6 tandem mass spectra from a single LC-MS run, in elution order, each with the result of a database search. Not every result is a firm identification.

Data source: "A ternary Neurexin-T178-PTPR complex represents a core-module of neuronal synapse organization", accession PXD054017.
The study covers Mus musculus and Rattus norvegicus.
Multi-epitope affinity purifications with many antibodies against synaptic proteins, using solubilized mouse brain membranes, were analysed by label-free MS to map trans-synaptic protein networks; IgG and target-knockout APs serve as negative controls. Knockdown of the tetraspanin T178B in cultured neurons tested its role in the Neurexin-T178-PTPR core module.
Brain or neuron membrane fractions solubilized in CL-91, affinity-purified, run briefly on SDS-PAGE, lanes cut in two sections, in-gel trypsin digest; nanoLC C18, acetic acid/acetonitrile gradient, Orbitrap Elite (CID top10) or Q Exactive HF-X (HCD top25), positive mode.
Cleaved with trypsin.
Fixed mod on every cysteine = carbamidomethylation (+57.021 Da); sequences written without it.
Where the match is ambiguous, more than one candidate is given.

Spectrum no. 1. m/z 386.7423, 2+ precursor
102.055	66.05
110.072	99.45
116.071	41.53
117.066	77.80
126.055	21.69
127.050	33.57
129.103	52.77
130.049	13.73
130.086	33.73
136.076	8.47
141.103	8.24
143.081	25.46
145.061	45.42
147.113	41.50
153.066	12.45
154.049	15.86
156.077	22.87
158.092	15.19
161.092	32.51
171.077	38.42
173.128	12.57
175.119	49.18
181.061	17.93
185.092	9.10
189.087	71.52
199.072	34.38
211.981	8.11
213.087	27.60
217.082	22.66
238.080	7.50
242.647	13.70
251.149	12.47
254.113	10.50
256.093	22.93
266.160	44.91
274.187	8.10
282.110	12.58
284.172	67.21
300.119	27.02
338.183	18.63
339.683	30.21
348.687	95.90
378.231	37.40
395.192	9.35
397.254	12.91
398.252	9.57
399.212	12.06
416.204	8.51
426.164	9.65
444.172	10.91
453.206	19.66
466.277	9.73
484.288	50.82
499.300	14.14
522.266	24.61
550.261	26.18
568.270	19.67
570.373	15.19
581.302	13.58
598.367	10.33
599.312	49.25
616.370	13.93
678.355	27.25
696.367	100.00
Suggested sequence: unknown

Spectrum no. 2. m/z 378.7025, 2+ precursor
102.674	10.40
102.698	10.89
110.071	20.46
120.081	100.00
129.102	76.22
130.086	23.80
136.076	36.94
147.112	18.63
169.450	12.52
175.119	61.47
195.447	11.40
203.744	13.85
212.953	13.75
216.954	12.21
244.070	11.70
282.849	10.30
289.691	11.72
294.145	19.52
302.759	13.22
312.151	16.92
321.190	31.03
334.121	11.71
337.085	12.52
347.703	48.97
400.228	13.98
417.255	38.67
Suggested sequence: unknown

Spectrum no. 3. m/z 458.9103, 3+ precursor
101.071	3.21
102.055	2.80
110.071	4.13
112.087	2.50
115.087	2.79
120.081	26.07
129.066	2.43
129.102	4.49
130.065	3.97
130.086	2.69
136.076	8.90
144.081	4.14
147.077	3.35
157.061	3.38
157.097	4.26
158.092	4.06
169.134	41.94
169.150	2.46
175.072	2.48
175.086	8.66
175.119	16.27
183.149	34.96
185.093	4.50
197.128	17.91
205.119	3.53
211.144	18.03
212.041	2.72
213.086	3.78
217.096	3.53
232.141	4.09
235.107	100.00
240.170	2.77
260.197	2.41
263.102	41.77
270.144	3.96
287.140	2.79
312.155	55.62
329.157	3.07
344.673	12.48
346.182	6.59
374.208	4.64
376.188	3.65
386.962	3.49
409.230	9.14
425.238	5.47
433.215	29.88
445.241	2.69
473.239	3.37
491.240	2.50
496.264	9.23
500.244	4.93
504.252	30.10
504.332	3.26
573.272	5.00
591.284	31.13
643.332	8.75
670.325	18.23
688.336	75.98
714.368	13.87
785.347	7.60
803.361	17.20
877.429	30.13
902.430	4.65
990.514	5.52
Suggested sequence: none found

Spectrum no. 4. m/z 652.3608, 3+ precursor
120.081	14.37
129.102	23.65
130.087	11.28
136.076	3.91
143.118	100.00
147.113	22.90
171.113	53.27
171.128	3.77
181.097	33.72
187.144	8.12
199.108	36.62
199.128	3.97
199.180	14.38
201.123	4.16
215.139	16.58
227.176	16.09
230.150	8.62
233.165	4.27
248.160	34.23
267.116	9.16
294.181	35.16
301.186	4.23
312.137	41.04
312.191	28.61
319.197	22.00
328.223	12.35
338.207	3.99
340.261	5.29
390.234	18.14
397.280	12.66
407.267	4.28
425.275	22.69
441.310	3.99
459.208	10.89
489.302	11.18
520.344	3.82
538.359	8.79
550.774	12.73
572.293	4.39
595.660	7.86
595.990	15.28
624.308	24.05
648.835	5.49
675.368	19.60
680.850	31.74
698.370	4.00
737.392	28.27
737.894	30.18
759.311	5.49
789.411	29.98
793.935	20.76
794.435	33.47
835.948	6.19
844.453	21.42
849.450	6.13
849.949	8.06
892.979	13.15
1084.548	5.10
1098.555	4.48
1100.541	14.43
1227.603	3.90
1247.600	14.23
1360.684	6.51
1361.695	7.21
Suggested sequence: no peptide assigned

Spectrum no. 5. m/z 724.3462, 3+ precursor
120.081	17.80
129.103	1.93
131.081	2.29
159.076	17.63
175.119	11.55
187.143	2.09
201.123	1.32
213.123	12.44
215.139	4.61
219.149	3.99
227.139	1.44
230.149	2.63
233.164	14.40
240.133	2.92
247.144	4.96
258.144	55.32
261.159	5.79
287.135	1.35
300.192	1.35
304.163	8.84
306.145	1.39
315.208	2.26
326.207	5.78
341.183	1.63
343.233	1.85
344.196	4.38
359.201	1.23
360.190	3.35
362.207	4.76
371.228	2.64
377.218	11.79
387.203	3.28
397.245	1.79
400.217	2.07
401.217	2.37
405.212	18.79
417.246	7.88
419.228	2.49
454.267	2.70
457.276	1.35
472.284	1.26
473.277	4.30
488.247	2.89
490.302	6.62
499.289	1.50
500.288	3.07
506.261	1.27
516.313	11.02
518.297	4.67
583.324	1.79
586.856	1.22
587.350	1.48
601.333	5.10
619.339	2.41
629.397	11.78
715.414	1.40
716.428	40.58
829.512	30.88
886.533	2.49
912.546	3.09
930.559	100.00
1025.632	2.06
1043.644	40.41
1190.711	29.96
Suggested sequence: no reliable match
Seems to contain ions of: TGVFITLSIVLER [z=2] - b2 159.076, y1 175.119, b3 258.144, y2 304.163, b4 405.212, y3 417.246, y4 516.313, b5 518.297, y5 629.397, y6 716.428, y7 829.512, y8 930.559, y9 1043.644, y10 1190.711

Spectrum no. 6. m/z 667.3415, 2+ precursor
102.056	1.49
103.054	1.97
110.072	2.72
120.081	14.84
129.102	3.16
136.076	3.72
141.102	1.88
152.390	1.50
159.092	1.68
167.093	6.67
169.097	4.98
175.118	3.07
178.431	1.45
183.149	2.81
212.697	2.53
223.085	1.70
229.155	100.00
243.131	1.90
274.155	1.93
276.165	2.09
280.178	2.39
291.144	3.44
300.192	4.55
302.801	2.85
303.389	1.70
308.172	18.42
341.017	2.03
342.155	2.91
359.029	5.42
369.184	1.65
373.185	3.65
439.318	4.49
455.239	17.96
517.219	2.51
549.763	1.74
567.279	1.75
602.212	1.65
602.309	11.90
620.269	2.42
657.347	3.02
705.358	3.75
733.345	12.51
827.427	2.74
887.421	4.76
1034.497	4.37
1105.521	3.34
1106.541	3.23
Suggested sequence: unknown